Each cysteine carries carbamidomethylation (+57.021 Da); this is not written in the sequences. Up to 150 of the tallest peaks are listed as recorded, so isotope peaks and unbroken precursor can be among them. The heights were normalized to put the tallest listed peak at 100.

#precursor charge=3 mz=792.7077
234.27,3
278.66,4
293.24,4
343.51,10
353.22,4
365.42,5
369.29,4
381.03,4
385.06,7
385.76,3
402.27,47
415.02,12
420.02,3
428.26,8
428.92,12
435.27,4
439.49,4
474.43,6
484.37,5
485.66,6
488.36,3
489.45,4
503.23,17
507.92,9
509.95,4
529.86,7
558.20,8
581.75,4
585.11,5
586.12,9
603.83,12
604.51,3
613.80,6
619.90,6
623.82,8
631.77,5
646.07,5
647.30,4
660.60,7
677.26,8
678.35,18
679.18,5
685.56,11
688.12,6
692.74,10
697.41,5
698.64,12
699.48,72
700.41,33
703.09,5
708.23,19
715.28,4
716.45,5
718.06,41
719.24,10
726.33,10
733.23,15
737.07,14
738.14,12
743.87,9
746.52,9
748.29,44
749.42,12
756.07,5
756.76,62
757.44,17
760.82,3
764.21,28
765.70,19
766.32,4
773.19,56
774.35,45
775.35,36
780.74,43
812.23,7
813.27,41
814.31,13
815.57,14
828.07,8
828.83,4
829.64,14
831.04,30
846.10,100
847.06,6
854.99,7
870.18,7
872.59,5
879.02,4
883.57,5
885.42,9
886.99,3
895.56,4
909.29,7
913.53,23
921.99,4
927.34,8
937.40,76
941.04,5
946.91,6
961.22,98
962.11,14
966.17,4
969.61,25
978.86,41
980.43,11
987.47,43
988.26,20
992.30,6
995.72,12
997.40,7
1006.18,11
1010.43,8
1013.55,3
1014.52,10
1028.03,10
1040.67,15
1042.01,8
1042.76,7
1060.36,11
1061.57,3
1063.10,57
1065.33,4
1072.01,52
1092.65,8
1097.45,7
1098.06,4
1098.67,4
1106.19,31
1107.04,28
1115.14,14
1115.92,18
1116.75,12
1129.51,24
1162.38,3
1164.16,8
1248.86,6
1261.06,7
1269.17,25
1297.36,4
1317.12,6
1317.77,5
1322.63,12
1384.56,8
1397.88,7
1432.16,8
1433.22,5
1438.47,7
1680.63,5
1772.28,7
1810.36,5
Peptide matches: {"VCCLSIIDPGDSDIINTTPASQ": "99%"}
Modifications: only the fixed ones
Mass error: +1.2 ppm
Explained intensity: 36%
Bonds covered: 13 of 21
Source protein: 60S ribosomal protein L30 (Os05g0490100, B9FKW1)
Species: Oryza sativa
Measured neutral mass: 2375.101 Da
Residues the ladder does not order: V1-C3, L4-S5, P9-G10, D11-I14, P19-A20
Marked peaks: {"503.23": "y5", "603.83": "y6", "718.06": "y7", "831.04": "y8", "420.02": "b3", "619.90": "b5", "733.23": "b6", "846.10": "b7", "961.22": "b8", "558.20": "b10++", "773.19": "b14++", "829.64": "b15++", "937.40": "b17++", "987.47": "b18++", "1072.01": "b20++", "1115.92": "b21++", "586.12": "y6-H2O", "764.21": "b14-H2O++", "978.86": "b18-H2O++", "1063.10": "b20-H2O++", "1106.19": "b21-H2O++", "719.24": "y7 M+1", "847.06": "b7 M+1", "962.11": "b8 M+1"}

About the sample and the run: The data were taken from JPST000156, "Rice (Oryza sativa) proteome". The sample originates from Oryza sativa. Digestion was done with trypsin. The spectra come from LTQ Orbitrap, and fragmentation was by CID. Fragment m/z values are accurate only to about 0.5.